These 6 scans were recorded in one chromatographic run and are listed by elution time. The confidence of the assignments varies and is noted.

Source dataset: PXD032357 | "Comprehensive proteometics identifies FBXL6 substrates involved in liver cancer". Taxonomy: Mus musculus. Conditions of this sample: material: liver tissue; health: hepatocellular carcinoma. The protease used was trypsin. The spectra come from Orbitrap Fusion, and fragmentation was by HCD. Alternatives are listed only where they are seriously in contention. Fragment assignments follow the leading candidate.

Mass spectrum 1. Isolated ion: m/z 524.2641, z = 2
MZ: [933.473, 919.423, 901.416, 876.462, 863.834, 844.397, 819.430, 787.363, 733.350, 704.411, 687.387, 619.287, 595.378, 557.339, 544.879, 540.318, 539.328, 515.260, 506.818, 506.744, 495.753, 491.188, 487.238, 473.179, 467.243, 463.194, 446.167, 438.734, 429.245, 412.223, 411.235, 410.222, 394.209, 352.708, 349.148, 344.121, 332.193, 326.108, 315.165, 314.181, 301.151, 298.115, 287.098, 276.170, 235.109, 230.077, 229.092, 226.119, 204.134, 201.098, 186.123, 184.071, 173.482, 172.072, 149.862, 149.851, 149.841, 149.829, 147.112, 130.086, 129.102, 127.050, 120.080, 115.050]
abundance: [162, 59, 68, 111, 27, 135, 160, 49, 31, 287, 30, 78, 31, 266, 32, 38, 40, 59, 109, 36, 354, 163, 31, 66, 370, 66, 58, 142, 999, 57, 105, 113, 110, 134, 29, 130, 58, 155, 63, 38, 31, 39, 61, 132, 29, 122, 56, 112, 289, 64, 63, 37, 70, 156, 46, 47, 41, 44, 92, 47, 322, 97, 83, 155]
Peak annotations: y1 = 147.112 | y2 = 204.134 | y3 = 332.193 | y4 = 429.245 | y5 = 557.339 | y6 = 704.411 | y6^2 = 352.708 | y7 = 819.430 | y7^2 = 410.222 | y8 = 876.462 | y8^2 = 438.734 | y9 = 933.473 | y9^2 = 467.243 | y10^2 = 495.753 | b2 = 115.050 | b3 = 172.072 | b4 = 229.092 | b5 = 344.121 | b6 = 491.188 | b7 = 619.287 | b9 = 844.397 | b10 = 901.416 | y1-18 = 129.102 | y1-17 = 130.086 | y2-18 = 186.123 | y3-18 = 314.181 | y3-17 = 315.165 | y4-18 = 411.235 | y4-17 = 412.223 | y5-17 = 540.318 | y6-17 = 687.387 | y10-17^2 = 487.238 | b5-18 = 326.108 | b6-18 = 473.179 | a4 = 201.098 | a6 = 463.194 | p-18^2 = 515.260 | int. PQ = 226.119 | int. GGD = 230.077 | int. FK = 276.170 | int. GGGD = 287.098 | imm F = 120.080
Match: GGGGDFKPQGK
Posterior probability: 99%
Next best: none found
Modifications: none | Elemental formula: C45H70N14O15 | Calculated mass: 1046.5145 Da | Cleavages seen: 10 of 10 | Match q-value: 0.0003 | From protein: Nucleolin (Ncl, P09405)

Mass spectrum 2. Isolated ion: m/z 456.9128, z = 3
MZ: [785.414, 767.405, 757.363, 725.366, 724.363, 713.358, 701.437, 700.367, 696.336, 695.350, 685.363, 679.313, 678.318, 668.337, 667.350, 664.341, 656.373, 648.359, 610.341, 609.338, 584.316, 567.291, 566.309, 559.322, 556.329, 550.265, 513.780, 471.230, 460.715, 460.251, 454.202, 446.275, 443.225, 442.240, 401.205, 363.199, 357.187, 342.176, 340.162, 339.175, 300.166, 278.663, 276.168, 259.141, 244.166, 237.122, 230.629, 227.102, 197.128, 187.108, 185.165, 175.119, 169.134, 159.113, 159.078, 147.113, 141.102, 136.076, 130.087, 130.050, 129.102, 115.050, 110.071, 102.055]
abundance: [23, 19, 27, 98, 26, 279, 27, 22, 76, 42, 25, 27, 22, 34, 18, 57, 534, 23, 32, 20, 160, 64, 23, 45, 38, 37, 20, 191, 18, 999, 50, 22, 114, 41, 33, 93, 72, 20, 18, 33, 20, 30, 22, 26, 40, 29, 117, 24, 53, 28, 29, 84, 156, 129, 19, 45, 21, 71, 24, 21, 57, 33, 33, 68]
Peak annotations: y1 = 175.119 | y2 = 276.168 | y3 = 363.199 | y4 = 460.251 | y4^2 = 230.629 | y5 = 559.322 | y6 = 656.373 | y7 = 785.414 | b2 = 357.187 | b3 = 471.230 | b4 = 584.316 | b5 = 713.358 | y2-17 = 259.141 | y4-18 = 442.240 | y4-17 = 443.225 | y7-18 = 767.405 | b2-18 = 339.175 | b2-17 = 340.162 | b3-17 = 454.202 | b4-18 = 566.309 | b4-17 = 567.291 | b5-18 = 695.350 | b5-17 = 696.336 | a5 = 685.363 | int. PV-28 = 169.134 | int. PV = 197.128 | int. EP = 227.102 | int. NNL = 342.176 | imm E = 102.055
Match: K[GG]NNLEPVPSTR
Posterior probability: 99%
Next best: none found
Modifications: a diglycine remnant of ubiquitin on K1 | Elemental formula: C57H97N19O20 | Calculated mass: 1367.7157 Da | Cleavages seen: 9 of 10 | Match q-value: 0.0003 | From protein: Villin-1 (Vil1, Q62468)

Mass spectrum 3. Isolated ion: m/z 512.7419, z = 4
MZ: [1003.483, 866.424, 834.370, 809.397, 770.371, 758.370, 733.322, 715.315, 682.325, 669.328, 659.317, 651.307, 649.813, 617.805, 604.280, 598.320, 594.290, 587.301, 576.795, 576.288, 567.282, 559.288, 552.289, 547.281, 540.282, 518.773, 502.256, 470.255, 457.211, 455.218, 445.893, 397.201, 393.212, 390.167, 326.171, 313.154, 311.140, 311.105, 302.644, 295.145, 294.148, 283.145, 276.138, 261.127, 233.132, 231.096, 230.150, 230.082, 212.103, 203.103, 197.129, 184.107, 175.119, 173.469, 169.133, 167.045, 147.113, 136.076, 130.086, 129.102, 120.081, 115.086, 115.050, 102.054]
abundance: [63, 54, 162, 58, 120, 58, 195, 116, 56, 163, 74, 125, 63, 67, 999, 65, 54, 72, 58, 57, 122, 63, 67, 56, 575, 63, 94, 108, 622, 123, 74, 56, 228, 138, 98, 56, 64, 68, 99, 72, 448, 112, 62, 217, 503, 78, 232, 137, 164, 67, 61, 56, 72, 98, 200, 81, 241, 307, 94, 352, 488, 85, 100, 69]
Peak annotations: y1 = 147.113 | y2 = 294.148 | y3 = 457.211 | y4 = 604.280 | y4^2 = 302.644 | y5 = 733.322 | y6 = 834.370 | b2 = 261.127 | b3 = 390.167 | b7 = 1003.483 | y1-18 = 129.102 | y1-17 = 130.086 | y2-64 = 230.150 | y2-18 = 276.138 | y3-64 = 393.212 | y4-64 = 540.282 | y5-64 = 669.328 | y5-18 = 715.315 | y6-64 = 770.371 | b2-64 = 197.129 | b3-64 = 326.171 | a2 = 233.132 | int. NP-28 = 184.107 | int. TE-28 = 203.103 | int. NP = 212.103 | int. TE = 231.096 | int. FY-28 = 283.145 | int. YM[Oxidation] = 311.105 | int. FY = 311.140 | imm E = 102.054 | imm F = 120.081 | imm Y = 136.076
Match: M[Oxidation]LEEKK[GG]NPNTEFYM[Oxidation]K
Posterior probability: 60%
Next best: M[Oxidation]LEEK[GG]KNPNTEFYM[Oxidation]K, probability 40%
These differ only in where the modification sits.

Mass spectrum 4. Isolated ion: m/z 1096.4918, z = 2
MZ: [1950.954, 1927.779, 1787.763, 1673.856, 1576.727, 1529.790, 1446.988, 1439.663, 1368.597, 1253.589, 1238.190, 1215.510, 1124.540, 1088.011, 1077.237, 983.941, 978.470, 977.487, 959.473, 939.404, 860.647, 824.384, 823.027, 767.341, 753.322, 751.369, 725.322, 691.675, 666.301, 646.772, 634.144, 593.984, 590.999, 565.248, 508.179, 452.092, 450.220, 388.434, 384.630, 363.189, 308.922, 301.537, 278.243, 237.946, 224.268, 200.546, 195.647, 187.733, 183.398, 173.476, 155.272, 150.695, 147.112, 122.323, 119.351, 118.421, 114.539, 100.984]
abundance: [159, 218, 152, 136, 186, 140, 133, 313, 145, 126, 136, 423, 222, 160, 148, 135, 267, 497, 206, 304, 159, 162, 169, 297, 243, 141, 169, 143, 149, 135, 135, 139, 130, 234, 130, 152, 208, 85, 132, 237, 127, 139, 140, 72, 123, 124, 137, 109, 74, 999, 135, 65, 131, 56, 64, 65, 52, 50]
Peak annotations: y1 = 147.112 | y3 = 363.189 | y4 = 450.220 | y5 = 565.248 | y6 = 666.301 | y7 = 767.341 | y9 = 977.487 | y10 = 1124.540 | y11 = 1253.589 | y12 = 1368.597 | y13 = 1439.663 | y14 = 1576.727 | b5 = 753.322 | b6 = 824.384 | b7 = 939.404 | b9 = 1215.510 | y9-18 = 959.473
Match: [Acetyl]-MEK[GG]AHADEFPLTTDSSEK
Posterior probability: 99%
Next best: none found
Modifications: acetylation on the N-terminus and a diglycine remnant of ubiquitin on K3 | Elemental formula: C92H142N24O36S | Calculated mass: 2190.9739 Da | Cleavages seen: 12 of 17 | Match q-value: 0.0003 | From protein: Metalloreductase STEAP4 (Steap4, Q923B6)

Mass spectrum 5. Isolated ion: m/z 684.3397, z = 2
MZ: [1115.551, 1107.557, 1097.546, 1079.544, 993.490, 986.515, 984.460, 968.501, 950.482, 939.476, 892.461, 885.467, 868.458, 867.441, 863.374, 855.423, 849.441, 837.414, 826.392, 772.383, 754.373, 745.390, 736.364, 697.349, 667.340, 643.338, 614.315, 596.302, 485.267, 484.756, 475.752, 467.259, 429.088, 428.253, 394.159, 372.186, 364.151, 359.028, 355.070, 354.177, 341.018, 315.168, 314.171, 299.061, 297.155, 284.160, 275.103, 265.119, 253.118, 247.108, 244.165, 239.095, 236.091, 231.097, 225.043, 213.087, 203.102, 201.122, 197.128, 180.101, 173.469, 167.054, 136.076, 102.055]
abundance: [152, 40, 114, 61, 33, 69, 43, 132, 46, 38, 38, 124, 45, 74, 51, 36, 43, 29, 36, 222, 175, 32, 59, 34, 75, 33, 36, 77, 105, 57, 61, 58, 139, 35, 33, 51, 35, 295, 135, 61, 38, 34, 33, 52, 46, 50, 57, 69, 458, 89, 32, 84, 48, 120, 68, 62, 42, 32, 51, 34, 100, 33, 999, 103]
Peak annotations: y2 = 253.118 | y5 = 596.302 | y7 = 754.373 | b2 = 372.186 | b3 = 485.267 | b4 = 614.315 | b6 = 772.383 | b7 = 885.467 | b8 = 986.515 | b9 = 1115.551 | y3-18 = 364.151 | b2-18 = 354.177 | b3-18 = 467.259 | b5-18 = 667.340 | b8-18 = 968.501 | b8-18^2 = 484.756 | b9-18 = 1097.546 | a1 = 102.055 | int. SI = 201.122 | int. TE-28 = 203.102 | int. TE-18 = 213.087 | int. TE = 231.097 | int. LEA = 314.171 | int. TEY = 394.159 | imm Y = 136.076
Match: EK[GG]LEASITEYA
Posterior probability: 99%
Next best: none found
Modifications: a diglycine remnant of ubiquitin on K2 | Elemental formula: C59H94N14O23 | Calculated mass: 1366.6616 Da | Cleavages seen: 7 of 10 | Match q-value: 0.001 | From protein: Thioredoxin (Txn, P10639)

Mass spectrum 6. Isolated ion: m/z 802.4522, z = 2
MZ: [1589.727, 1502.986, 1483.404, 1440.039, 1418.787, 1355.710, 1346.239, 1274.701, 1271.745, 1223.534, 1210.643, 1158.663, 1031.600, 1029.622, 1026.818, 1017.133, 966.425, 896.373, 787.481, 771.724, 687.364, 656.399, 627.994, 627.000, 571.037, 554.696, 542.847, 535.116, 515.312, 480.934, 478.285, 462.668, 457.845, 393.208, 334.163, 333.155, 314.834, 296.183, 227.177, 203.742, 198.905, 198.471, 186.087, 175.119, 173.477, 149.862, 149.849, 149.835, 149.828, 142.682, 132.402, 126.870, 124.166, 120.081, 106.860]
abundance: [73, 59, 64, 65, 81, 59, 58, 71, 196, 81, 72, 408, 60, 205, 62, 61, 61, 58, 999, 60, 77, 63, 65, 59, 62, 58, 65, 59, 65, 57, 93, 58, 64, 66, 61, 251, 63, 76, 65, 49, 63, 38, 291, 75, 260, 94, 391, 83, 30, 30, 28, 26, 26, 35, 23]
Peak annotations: y1 = 175.119 | y7 = 787.481 | y8 = 1029.622 | y8^2 = 515.312 | y9 = 1158.663 | y10 = 1271.745 | b2 = 186.087 | b3 = 333.155 | imm F = 120.081
Match: ANFLEK[GG]PVLGFVR
Posterior probability: 99%
Next best: none found
Modifications: a diglycine remnant of ubiquitin on K6 | Elemental formula: C75H118N20O19 | Calculated mass: 1602.8882 Da | Cleavages seen: 6 of 12 | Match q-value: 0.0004 | From protein: Band 3 anion transport protein (Slc4a1, P04919)